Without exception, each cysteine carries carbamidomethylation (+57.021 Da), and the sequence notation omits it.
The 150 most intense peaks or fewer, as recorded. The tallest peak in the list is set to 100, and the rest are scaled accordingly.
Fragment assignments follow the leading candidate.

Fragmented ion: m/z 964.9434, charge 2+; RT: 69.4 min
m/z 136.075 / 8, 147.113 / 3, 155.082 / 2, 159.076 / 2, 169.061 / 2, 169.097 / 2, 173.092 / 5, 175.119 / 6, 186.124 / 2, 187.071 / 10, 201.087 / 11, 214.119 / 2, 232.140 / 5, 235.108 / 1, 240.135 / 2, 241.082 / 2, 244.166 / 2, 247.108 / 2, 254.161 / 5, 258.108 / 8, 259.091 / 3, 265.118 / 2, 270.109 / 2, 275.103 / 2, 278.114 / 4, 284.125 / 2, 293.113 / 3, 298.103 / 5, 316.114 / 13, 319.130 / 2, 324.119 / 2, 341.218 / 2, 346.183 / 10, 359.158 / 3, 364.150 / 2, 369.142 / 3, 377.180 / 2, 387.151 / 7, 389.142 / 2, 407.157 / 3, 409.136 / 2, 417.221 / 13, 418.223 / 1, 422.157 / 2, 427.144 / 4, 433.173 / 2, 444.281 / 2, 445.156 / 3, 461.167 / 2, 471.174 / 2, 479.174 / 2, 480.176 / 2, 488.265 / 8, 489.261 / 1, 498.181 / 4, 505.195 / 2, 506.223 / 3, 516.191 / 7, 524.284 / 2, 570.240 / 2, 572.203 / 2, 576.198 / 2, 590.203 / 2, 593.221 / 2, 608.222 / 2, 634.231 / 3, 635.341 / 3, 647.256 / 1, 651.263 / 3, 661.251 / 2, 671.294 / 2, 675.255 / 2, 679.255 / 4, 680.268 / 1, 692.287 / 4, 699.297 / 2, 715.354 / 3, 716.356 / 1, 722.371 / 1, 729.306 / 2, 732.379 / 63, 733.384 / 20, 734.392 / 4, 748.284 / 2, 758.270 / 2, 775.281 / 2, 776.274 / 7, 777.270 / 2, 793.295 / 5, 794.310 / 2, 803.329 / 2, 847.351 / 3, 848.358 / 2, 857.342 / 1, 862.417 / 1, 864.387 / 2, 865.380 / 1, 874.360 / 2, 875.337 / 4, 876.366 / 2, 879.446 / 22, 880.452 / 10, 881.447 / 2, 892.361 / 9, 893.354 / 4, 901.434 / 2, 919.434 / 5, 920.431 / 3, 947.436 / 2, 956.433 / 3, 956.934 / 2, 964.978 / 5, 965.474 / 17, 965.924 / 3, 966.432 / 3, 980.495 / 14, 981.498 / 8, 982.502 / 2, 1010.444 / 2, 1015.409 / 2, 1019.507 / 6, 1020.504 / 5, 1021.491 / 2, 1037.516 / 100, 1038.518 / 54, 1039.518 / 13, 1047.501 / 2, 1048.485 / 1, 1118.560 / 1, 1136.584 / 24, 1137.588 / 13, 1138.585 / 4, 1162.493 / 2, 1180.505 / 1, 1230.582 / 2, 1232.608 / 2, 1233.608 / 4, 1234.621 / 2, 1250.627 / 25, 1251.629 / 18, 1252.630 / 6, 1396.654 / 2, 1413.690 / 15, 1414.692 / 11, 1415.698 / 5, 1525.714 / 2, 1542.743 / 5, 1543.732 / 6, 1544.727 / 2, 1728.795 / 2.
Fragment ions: 175.12 (y1) | 232.14 (y2) | 346.18 (y3) | 417.22 (y4) | 732.38 (y7) | 879.45 (y8) | 980.50 (y9) | 1037.52 (y10) | 1136.58 (y11) | 1250.63 (y12) | 1413.69 (y13) | 1542.74 (y14) | 1728.80 (y16) | 201.09 (b2) | 258.11 (b3) | 387.15 (b4) | 516.19 (b5) | 679.26 (b6) | 793.30 (b7) | 892.36 (b8) | 715.35 (y7-NH3) | 862.42 (y8-NH3) | 1019.51 (y10-H2O) | 1232.61 (y12-H2O) | 1233.61 (y12-NH3) | 1396.65 (y13-NH3) | 1525.71 (y14-NH3) | 369.14 (b4-H2O) | 498.18 (b5-H2O) | 661.25 (b6-H2O) | 776.27 (b7-NH3) | 874.36 (b8-H2O) | 875.34 (b8-NH3) | 173.09 (a2) | 359.16 (a4) | 651.26 (a6) | 956.43 (parent-NH3²⁺) | 159.08 (int(GT)) | 169.06 (int(EG-H2O)) | 186.12 (int(NV-CO)) | 187.07 (int(EG)) | 214.12 (int(NV)) | 241.08 (int(EE-H2O)) | 259.09 (int(EE)) | 265.12 (int(EY-CO)) | 275.10 (int(EY-H2O)) | 278.11 (int(YN)) | 293.11 (int(EY)) | 298.10 (int(EGE-H2O)) | 316.11 (int(EGE)) | 377.18 (int(YNV)) | 407.16 (int(EYN)) | 422.16 (int(EEY)) | 445.16 (int(EGEE)) | 479.17 (int(GEEY)) | 506.22 (int(EYNV)) | 136.08 (imm. Y) | 418.22 (y4+i) | 716.36 (y7-NH3+i) | 733.38 (y7+i) | 734.39 (y7+2i) | 880.45 (y8+i) | 956.93 (parent-NH3²⁺+i) | 981.50 (y9+i) | 982.50 (y9+2i) | 1020.50 (y10-H2O+i) | 1038.52 (y10+i) | 1039.52 (y10+2i) | 1137.59 (y11+i) | 1138.59 (y11+2i) | 1234.62 (y12-NH3+i) | 1251.63 (y12+i) | 1252.63 (y12+2i) | 1414.69 (y13+i) | 1415.70 (y13+2i)
Peptide call: AEGEEYNVGTFPFAANGR
Reliability: 99%
Calculated mass: 1927.8701 Da; Precursor error: +1.1 ppm; Share of listed intensity explained: 79%; Bond coverage: 14 of 17; Observed mass: 1927.872 Da; Order not shown by the fragments: A1-E2, P12-A14

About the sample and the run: Proteins were digested with trypsin. The measurements used Q Exactive HF-X as the mass spectrometer and HCD for fragmentation.